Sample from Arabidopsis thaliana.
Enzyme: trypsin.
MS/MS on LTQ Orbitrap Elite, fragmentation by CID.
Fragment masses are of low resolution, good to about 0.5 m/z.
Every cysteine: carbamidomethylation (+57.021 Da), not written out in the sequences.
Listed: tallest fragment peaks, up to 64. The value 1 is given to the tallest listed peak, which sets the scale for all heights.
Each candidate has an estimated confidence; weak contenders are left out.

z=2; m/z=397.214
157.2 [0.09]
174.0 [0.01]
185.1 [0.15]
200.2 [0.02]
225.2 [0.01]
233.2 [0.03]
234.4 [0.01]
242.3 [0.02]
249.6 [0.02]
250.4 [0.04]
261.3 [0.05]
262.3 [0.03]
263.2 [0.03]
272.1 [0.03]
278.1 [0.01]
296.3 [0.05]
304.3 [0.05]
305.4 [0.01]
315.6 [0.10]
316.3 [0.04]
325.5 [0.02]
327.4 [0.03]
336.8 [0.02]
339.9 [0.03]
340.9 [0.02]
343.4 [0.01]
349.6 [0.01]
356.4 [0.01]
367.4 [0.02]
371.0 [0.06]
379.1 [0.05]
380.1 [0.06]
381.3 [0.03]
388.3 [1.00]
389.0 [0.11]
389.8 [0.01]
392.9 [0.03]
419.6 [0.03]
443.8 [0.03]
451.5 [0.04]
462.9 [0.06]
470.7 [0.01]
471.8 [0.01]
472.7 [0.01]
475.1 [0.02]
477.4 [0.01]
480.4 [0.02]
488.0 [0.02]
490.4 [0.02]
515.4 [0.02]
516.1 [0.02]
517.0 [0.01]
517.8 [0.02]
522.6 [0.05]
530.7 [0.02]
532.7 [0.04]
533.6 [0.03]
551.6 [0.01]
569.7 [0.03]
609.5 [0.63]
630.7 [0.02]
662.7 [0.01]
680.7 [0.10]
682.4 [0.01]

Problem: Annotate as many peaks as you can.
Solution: 388.3: precursor-18^2 | 609.5: y5 | 185.1: b2 | 680.7: y6 | 157.2: a2 or y1-18 | 304.3: y2 | 451.5: y3

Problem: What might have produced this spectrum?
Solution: {"IASAFER": "90%"}

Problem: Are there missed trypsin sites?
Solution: The peptide contains none.

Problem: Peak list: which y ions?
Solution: y2, y3, y5 and y6.

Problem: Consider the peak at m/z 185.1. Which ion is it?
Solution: The m/z 185.1 peak is b2, meaning the first 2 residues (IA), charge 1+.

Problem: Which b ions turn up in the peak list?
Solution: b2.